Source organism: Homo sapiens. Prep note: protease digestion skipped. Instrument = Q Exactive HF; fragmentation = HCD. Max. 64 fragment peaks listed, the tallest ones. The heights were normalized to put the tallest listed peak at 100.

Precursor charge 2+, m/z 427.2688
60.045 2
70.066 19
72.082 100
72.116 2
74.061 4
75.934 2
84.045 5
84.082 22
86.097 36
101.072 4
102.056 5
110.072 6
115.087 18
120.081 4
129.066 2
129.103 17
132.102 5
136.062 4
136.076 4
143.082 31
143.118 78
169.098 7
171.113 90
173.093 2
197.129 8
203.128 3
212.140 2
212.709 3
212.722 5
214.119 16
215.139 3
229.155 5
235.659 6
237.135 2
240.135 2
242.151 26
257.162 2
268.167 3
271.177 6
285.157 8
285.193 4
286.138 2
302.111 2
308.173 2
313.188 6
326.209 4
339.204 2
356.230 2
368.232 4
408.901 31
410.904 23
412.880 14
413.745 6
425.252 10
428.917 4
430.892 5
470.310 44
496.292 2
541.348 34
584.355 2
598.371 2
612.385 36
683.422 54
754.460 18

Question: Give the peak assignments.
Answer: imm P at 70.066 | imm V at 72.082 | int(AA-CO) at 115.087 | int(AA) at 143.082 | a(2)+ at 143.118 | b(2)+ at 171.113 | y(2)-H2O+ at 197.129 | int(AAA) at 214.119 | y(2)+ at 215.139 | b(3)+ at 242.151 | int(AVP) at 268.167 | y(5)++ at 271.177 | a(4)+ at 285.193 | b(4)+ at 313.188 | y(5)+ at 541.348 | y(6)+ at 612.385 | y(7)+ at 683.422 | y(8)+ at 754.460

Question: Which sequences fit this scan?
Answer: VAAARAVPV, 0.90; VAAAARVPV, 0.05
The peaks leave doubt about the order of one residue pair.

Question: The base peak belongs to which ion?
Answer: What appears at m/z 72.082 is imm V, namely the immonium ion of valine.

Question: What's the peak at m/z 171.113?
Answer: The annotation at m/z 171.113 is b(2)+, which stands for the first 2 residues (VA), charge 1+.

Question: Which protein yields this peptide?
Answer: tRNA dimethylallyltransferase (TRIT1, Q9H3H1), residues 4 to 12.

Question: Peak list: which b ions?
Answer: b2, b3 and b4.